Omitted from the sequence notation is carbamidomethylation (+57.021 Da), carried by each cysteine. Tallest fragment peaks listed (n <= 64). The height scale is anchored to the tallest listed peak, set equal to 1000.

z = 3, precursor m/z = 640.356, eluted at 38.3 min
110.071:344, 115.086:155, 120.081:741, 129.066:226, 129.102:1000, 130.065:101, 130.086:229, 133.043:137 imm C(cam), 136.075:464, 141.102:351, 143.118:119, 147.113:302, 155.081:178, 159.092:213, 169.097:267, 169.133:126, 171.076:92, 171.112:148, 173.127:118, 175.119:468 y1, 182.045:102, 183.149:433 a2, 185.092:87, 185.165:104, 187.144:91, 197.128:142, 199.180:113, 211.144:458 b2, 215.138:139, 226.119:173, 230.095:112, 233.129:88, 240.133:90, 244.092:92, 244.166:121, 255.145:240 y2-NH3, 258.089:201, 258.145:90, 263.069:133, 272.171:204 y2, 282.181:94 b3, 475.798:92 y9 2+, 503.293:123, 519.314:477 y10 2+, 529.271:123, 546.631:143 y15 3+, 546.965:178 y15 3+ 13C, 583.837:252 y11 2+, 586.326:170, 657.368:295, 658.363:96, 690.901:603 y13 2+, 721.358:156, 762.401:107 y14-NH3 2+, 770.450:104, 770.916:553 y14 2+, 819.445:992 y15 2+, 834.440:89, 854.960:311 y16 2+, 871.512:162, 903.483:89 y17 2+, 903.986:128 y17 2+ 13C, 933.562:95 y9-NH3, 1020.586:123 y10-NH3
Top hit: LPAPCTLESPIRAAAVPR
Estimated confidence: very strong
Mods: only the fixed ones
Chemical formula: C84H143N25O24S
Monoisotopic mass: 1918.0459 Da
Backbone bonds with an ion: 10 of 17
Measured neutral mass: 1918.046 Da

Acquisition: Note that fragmentation was by HCD. No biological sample was used; the peptides were synthesised.